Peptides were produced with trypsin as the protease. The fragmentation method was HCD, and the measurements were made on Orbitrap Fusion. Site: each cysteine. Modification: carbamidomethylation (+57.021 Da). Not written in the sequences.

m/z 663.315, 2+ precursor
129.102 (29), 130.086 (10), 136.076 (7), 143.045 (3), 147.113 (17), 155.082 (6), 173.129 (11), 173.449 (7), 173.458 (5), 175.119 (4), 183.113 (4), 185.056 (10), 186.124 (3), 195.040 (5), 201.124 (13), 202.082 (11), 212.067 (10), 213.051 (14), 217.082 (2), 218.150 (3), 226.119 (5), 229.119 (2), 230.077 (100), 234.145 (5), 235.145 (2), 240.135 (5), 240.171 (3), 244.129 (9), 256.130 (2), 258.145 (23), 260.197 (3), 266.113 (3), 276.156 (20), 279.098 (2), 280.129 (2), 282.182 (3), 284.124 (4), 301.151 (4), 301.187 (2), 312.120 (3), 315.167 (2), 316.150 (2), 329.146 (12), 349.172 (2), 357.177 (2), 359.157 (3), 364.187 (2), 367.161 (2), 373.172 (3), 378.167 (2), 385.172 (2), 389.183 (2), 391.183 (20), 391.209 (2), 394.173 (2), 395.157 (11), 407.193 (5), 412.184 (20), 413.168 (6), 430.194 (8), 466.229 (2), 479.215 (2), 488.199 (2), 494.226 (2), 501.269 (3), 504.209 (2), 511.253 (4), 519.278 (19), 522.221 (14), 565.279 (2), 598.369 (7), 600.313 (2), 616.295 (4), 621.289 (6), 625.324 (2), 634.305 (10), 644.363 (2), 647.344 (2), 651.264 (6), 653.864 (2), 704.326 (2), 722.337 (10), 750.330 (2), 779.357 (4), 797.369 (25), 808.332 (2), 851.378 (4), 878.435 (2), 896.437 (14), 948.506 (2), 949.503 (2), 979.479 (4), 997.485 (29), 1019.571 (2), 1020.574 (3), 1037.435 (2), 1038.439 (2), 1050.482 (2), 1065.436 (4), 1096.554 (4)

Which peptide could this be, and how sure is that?
DNVTVYDKDEK
Chance of being right: 99%

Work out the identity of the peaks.
y1-H2O: 129.102
y1-NH3: 130.086
Y immonium: 136.076
y1: 147.113
internal-VT-CO: 173.129
internal-VT-H2O: 183.113
internal-VT: 201.124
a2: 202.082
b2-H2O: 212.067
b2-NH3: 213.051
b2: 230.077
internal-DK: 244.129
y2-H2O: 258.145
y2: 276.156
internal-YD: 279.098
a3: 301.151
b3-NH3: 312.120
internal-NVT: 315.167
b3: 329.146
internal-DKD: 359.157
internal-TVY: 364.187
y3-H2O: 373.172
internal-VYD: 378.167
y3: 391.183
internal-YDK: 407.193
b4-H2O: 412.184
b4-NH3: 413.168
b4: 430.194
internal-TVYD: 479.215
internal-DKDE: 488.199
y4-H2O: 501.269
b5-H2O: 511.253
y4: 519.278
internal-YDKD: 522.221
y5-H2O: 616.295
y5: 634.305
y6-H2O: 779.357
y6: 797.369
y7-H2O: 878.435
y7: 896.437
y8-H2O: 979.479
y8: 997.485
b9: 1050.482
y9: 1096.554

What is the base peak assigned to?
At m/z 230.077 the ion is b2, which denotes the first 2 residues (DN), charge 1+.

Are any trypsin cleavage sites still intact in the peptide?
Yes, 1; the enzyme did not cut after K8.

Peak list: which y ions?
y1, y2, y3, y4, y5, y6, y7, y8 and y9.